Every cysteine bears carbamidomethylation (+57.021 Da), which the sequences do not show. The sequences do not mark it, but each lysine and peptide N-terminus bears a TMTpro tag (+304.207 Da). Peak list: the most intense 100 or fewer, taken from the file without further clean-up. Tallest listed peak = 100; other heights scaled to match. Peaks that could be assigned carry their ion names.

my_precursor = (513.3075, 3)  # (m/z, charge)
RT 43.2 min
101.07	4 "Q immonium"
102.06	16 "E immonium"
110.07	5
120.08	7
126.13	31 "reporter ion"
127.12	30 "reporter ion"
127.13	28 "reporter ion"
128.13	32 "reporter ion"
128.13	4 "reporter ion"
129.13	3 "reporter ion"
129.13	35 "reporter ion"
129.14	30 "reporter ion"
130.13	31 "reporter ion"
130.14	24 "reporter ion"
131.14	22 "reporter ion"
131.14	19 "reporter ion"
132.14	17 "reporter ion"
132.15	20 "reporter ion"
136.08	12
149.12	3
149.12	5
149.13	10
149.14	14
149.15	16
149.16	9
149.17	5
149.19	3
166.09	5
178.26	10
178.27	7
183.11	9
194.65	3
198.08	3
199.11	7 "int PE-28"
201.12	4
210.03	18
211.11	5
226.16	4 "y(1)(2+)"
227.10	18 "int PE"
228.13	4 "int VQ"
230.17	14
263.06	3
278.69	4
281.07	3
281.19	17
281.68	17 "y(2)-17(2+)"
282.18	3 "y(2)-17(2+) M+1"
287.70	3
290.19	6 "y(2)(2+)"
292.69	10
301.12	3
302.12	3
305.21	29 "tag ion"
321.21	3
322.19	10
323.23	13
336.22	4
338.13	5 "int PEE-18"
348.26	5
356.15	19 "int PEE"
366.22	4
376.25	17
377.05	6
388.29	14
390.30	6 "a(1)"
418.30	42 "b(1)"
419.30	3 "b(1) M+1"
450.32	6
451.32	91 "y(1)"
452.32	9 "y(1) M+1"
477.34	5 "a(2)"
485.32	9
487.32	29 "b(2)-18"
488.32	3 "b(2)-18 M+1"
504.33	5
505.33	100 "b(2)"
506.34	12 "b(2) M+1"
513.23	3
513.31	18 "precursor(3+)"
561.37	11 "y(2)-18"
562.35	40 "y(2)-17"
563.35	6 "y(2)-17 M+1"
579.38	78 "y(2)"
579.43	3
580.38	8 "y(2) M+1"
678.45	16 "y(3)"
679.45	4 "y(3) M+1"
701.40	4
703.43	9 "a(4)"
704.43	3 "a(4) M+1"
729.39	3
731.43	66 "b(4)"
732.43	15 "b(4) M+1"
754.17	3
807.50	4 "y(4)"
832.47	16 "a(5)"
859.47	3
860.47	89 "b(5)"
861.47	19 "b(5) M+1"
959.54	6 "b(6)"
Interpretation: LSPEEVQK (99%)
Formula: C56[13C]14H118N12[15N]4O21; Mass error: -0.1 ppm; Explained intensity: 78%; Bond coverage: 6 of 7; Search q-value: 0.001

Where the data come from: The sample was prepared from Mus musculus. The sample: material: heart. Digestion of the proteins employed trypsin. How were the spectra acquired? On Orbitrap Fusion Lumos, using HCD.